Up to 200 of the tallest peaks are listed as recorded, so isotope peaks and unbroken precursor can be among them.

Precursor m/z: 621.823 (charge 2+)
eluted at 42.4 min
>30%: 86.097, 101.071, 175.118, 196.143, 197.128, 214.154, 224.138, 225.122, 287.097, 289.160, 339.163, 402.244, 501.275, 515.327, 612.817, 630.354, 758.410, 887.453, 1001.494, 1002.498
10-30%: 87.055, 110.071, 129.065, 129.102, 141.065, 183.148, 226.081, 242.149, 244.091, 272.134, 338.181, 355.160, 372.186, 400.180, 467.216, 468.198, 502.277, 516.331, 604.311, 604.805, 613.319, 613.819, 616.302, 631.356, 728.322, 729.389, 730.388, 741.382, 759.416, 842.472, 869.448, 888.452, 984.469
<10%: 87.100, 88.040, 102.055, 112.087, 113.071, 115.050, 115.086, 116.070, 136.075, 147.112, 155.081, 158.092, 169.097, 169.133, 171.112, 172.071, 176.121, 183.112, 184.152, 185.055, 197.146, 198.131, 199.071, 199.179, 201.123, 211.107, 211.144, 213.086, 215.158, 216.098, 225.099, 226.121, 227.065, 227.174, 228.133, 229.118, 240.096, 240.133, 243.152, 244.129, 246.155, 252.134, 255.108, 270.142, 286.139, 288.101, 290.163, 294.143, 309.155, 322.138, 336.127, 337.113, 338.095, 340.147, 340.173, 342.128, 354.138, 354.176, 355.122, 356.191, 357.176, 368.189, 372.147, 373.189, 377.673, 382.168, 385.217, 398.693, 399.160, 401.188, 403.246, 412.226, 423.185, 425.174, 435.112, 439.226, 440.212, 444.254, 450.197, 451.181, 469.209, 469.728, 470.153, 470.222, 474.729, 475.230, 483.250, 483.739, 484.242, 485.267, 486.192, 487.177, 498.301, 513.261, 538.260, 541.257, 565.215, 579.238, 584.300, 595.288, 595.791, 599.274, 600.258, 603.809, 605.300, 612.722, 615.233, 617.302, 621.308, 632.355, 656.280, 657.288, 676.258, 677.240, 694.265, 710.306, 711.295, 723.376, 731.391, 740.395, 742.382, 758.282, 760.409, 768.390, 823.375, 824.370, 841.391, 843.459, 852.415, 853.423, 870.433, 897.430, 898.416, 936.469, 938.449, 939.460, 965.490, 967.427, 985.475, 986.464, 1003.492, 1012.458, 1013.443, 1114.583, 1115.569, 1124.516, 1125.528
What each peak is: 175.118 y1 | 289.160 y2 | 402.244 y3 | 515.327 y4 | 630.354 y5 | 758.410 y6 | 887.453 y7 | 1001.494 y8 | 1114.583 y9 | 242.149 b2 | 356.191 b3 | 728.322 b6 | 158.092 y1-NH3 | 272.134 y2-NH3 | 385.217 y3-NH3 | 498.301 y4-NH3 | 740.395 y6-H2O | 741.382 y6-NH3 | 869.448 y7-H2O | 870.433 y7-NH3 | 984.469 y8-NH3 | 224.138 b2-H2O | 225.122 b2-NH3 | 338.181 b3-H2O | 339.163 b3-NH3 | 710.306 b6-H2O | 711.295 b6-NH3 | 936.469 b8-H2O | 101.071 a1 | 214.154 a2 | 612.817 parent-H2O++ | 199.179 int LI-CO | 201.123 int DL-CO | 216.098 int NE-CO | 226.081 int NE-H2O | 227.174 int LI | 228.133 int LN | 229.118 int DL | 244.091 int NE | 354.138 int NEQ-H2O | 357.176 int LNE | 372.147 int NEQ | 487.177 int NEQD | 86.097 Imm-L/I | 87.055 Imm-N | 88.040 Imm-D | 102.055 Imm-E | 112.087 Imm-R-NH3 | 87.100 Imm-L/I 13C | 176.121 y1 13C | 215.158 a2 13C | 243.152 b2 13C | 290.163 y2 13C | 403.246 y3 13C | 516.331 y4 13C | 613.319 parent-H2O++ 13C | 613.819 parent-H2O++ 13C2 | 631.356 y5 13C | 632.355 y5 13C2 | 742.382 y6-NH3 13C | 759.416 y6 13C | 888.452 y7 13C | 985.475 y8-NH3 13C | 1002.498 y8 13C
Candidates: {"QLNEQDLINR": "secure, 99%"}
Cleavages seen: 9 of 9; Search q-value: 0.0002; Protein: Glucose-6-phosphate isomerase (NITMOv2_0275, A0A0K2G769); Location: 23-32; Species: Nitrospira moscoviensis; Order not shown by the fragments: none

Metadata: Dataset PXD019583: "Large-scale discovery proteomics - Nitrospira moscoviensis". In terms of species, the sample is from Nitrospira moscoviensis. Conditions of this sample: run type: fraction series; strain: M-1; genome: NZ_CP011801.1; material: cells; medium: NOB mineral salts medium with nitrite; setting: membrane bioreactor, steady state; extract: soluble protein fraction, high pH reversed-phase fractionated; fraction: high pH fraction 2. The digest was prepared with trypsin. Acquisition was done on Q Exactive.